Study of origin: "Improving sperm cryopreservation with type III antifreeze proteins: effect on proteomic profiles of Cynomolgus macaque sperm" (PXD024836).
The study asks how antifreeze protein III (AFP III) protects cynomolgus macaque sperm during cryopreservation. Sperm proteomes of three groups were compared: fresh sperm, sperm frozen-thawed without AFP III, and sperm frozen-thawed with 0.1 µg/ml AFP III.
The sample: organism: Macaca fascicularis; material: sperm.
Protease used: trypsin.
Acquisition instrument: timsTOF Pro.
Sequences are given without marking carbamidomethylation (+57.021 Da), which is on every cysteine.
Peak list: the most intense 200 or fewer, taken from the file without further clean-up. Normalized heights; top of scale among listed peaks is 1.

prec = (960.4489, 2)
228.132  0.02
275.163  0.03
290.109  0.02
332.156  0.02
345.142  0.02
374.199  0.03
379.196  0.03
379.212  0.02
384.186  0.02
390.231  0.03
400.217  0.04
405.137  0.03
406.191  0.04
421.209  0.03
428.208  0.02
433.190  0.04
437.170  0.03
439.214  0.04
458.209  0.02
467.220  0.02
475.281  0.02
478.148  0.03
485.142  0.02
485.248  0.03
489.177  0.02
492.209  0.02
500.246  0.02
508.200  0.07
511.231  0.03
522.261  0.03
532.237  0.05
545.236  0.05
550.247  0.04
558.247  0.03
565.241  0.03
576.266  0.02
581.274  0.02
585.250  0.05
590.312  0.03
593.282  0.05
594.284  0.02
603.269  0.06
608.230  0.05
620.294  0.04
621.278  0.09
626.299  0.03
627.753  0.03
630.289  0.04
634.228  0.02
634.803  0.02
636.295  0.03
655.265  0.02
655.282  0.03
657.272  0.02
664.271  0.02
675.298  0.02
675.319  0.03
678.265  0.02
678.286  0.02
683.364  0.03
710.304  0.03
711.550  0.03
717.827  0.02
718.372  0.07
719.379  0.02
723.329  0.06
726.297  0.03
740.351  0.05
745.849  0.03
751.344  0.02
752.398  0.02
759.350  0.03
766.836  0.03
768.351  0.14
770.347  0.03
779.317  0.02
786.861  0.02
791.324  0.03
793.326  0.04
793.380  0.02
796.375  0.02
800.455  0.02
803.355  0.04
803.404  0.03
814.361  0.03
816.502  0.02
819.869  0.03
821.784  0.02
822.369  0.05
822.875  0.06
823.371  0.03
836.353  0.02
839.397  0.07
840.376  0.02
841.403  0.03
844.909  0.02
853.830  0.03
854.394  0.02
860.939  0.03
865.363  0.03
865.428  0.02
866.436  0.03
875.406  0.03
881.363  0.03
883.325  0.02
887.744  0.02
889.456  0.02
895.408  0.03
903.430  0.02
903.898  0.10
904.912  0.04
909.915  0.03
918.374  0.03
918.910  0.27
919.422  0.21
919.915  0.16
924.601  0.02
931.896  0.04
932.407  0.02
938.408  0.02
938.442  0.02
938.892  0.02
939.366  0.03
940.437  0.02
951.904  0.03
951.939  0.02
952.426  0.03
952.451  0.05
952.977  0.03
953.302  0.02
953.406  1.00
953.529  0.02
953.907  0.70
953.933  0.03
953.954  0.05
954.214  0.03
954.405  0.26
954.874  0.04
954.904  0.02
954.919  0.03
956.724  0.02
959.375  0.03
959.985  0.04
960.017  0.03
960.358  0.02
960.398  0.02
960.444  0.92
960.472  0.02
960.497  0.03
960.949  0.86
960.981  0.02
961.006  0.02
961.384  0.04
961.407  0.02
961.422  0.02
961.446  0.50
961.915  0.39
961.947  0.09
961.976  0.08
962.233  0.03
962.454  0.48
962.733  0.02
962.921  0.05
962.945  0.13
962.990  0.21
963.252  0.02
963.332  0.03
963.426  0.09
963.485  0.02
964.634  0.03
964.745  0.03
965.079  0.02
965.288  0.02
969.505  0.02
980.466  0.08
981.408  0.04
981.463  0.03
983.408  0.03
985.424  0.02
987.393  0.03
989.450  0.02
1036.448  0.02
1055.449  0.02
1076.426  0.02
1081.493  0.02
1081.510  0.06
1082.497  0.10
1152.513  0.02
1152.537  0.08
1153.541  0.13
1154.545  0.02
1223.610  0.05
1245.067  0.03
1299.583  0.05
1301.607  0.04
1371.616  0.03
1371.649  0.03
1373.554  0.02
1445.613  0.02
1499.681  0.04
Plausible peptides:
#1 LYGSEAFATDFQDSAVAK, probability 0.99
Modifications: none
Explained intensity: 26%
Peak assignments: 475.281 y5; 590.312 y6; 718.372 y7; 865.428 y8; 980.466 y9; 1081.510 y10; 1152.537 y11; 1499.681 y14; 822.369 y16^2; 903.898 y17^2; 421.209 b4; 550.247 b5; 621.278 b6; 768.351 b7; 839.397 b8; 940.437 b9; 1055.449 b10; 1445.613 b13; 963.426 y9-17; 895.408 y17-17^2; 532.237 b5-18; 603.269 b6-18; 951.939 precursor-17^2; 960.444 precursor^2; 492.209 int(TDFQ); 719.379 y7 iso1; 822.875 y16^2 iso1; 823.371 y16^2 iso2; 960.949 precursor^2 iso1; 981.463 y9 iso1